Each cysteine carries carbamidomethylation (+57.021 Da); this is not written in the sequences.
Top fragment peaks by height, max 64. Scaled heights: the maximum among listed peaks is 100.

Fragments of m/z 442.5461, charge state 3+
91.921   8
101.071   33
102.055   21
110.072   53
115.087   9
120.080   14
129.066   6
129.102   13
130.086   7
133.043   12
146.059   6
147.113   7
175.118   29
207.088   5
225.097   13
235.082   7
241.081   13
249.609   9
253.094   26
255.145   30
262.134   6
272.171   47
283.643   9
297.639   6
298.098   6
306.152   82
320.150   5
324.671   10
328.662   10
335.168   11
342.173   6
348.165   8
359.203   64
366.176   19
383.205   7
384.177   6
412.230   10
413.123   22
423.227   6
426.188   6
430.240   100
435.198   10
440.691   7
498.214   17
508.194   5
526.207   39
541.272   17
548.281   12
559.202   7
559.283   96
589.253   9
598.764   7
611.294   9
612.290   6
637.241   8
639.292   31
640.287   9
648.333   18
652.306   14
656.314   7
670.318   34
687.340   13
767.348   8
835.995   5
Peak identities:
175.118,y1 +R
272.171,y2 +P
359.203,y3 +S
430.240,y4 +A
559.283,y5 +E
687.340,y6 +Q
366.176,b3 +LDH
526.207,b4 +C
639.292,b5 +L
320.150,b5(2+)
767.348,b6 +Q
384.177,b6(2+)
255.145,y2-NH3
342.173,y3-NH3
412.230,y4-H2O
541.272,y5-H2O
670.318,y6-NH3
335.168,y6-H2O(2+)
348.165,b3-H2O
508.194,b4-H2O
498.214,a4
611.294,a5
225.097,internal-DH-CO
253.094,internal-DH
298.098,internal-HC
413.123,internal-DHC
101.071,Q immonium
102.055,E immonium
110.072,H immonium
133.043,C(cam) immonium
Top candidate: LDHCLQEASPR (confident)
Modifications: only the fixed ones
Elemental formula: C54H88N18O19S
Calculated mass: 1324.6194 Da
Precursor mass error: -2.2 ppm
Backbone bonds with an ion: 8 of 10
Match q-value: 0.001
Protein match: GH3 domain-containing protein (GHDC, Q8N2G8)
Observed mass: 1324.616 Da
Residues whose order the peaks leave open: L1-H3

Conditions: Organism: Homo sapiens. Experimental condition: material: cell line lysate, R-catcher-enriched proteins; treatment: R-catcher pull-down (N-terminal arginylation binder); extract: whole-protein tryptic digest, high-pH RPLC fractionated; fraction: high-pH fraction 03. Proteolysis was carried out with trypsin. Spectra were recorded on Q Exactive using HCD fragmentation.